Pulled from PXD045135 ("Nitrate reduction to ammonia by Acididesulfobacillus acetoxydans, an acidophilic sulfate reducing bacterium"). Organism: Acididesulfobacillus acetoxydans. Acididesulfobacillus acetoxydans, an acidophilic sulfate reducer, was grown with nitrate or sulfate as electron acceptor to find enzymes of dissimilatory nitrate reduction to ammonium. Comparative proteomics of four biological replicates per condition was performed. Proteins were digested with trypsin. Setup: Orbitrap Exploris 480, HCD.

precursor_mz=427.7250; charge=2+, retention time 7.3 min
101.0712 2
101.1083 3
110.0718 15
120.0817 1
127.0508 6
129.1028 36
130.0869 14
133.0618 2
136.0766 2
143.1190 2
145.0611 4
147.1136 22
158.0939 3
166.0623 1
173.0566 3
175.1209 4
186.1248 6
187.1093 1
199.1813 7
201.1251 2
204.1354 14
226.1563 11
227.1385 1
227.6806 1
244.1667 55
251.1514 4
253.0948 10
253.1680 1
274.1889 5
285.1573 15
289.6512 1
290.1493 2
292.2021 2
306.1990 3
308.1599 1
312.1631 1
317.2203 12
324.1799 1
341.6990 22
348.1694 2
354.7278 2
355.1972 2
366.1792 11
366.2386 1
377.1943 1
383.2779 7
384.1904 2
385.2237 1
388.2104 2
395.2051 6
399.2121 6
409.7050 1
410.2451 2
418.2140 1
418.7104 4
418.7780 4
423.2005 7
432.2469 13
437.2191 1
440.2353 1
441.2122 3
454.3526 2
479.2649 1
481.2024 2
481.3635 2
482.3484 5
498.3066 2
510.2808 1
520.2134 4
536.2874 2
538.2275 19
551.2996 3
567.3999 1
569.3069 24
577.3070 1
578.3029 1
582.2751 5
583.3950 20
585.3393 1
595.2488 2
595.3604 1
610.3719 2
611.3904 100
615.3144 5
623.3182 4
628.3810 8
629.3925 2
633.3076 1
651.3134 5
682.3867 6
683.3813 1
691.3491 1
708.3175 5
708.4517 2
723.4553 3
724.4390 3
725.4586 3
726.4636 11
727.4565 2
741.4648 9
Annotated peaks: 129.1028 y1-H2O | 569.3069 y5 | 147.1136 y1 | 341.6990 y6^2+ | 538.2275 b5 | 110.0718 immonium H | 285.1573 y5^2+ | 130.0869 y1-NH3 | 204.1354 y2 | 432.2469 y4 | 317.2203 y3 | 366.1792 int DLH | 423.2005 b4 | 682.3867 y6 | 395.2051 a4 | 186.1248 y2-H2O | 399.2121 y7^2+ | 651.3134 b6 | 623.3182 a6 | 520.2134 b5-H2O | 145.0611 a2 | 173.0566 b2 | 101.1083 immonium K | 551.2996 y5-H2O | 479.2649 int LHDI | 187.1093 y2-NH3 | 633.3076 b6-H2O
Sequences that fit:
- GDLHDIGK	90%
- GDIHDLGK	5%
These differ only by I and L, which have the same mass.
Mods: none | Error: +7.1 ppm | Share of listed intensity explained: 43% | Backbone bonds with an ion: 7 of 7 | Observed mass: 853.435 Da
Looks chimeric with: IIRVEPK (2+), giving 244.1667 y2 | 383.2779 b3 | 482.3484 b4 | 611.3904 b5 | 628.3810 y5 | 741.4648 y6